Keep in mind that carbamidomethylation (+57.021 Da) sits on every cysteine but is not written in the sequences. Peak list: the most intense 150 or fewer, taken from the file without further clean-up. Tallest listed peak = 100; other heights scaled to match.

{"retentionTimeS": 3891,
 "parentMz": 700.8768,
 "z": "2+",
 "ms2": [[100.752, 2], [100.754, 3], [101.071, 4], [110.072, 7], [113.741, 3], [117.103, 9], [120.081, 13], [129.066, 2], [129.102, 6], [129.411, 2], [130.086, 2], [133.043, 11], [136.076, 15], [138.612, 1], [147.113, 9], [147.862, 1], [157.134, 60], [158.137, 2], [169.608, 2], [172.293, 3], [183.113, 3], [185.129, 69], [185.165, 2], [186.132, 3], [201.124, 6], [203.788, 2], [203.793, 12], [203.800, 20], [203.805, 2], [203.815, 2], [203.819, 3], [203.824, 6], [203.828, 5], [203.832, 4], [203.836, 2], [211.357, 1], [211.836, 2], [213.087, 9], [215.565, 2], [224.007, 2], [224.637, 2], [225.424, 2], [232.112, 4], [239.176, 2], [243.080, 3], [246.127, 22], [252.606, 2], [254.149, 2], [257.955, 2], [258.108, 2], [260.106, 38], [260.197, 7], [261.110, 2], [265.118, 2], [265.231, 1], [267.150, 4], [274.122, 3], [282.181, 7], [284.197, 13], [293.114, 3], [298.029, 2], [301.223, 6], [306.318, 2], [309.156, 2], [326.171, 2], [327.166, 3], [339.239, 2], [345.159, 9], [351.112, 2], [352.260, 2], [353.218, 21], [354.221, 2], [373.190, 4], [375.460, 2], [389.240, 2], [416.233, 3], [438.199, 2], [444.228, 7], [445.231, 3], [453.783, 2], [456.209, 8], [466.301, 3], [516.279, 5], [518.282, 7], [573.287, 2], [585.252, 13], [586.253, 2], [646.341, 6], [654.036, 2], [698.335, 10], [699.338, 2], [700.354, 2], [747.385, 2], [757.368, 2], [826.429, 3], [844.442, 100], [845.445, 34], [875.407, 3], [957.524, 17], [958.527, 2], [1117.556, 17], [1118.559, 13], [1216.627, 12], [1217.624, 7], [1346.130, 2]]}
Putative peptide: AIVCIPTQEELK
Posterior probability: 0.99
Modified residues: only the fixed ones; Elemental formula: C61H105N15O20S; Calculated monoisotopic mass: 1399.7381 Da; Mass error: +0.7 ppm; Intensity explained: 68%; Backbone bonds with an ion: 10 of 11; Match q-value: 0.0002
Assigned peaks: 101.071 imm Q, 129.102 y1-18, 130.086 y1-17, 133.043 imm C(cam), 147.113 y1, 157.134 a2, 158.137 a2 iso1, 185.129 b2, 186.132 b2 iso1, 232.112 internal-VC-28, 246.127 internal-CI-28, 258.108 internal-QE, 260.106 internal-VC, 260.197 y2, 261.110 internal-VC iso1, 274.122 internal-CI, 284.197 b3, 309.156 internal-PTQ-18, 327.166 internal-PTQ, 373.190 internal-IVC, 389.240 y3, 416.233 a4, 444.228 b4, 445.231 b4 iso1, 456.209 internal-PTQE, 518.282 y4, 585.252 internal-PTQEE, 586.253 internal-PTQEE iso1, 646.341 y5, 698.335 internal-PTQEEL, 699.338 internal-PTQEEL iso1, 747.385 y6, 826.429 y7-18, 844.442 y7, 845.445 y7 iso1, 957.524 y8, 958.527 y8 iso1, 1117.556 y9, 1118.559 y9 iso1, 1216.627 y10, 1217.624 y10 iso1

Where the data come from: The proteins had been digested by trypsin. Mass spectrometer used: Q Exactive.